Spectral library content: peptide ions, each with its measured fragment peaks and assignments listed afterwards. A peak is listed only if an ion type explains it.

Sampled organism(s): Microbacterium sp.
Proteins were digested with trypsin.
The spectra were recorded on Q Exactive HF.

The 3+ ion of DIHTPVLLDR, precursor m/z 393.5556
-----
[86.097]=97 immonium L/I
[110.072]=13 immonium H
[175.119]=70 y1
[201.124]=14 a2
[273.120]=12 y2-NH3
[290.145]=36 y2
[366.177]=9 b3
[403.229]=100 y3
[467.225]=34 b4
[516.313]=85 y4
[663.344]=12 b6
-----
Probability: 0.99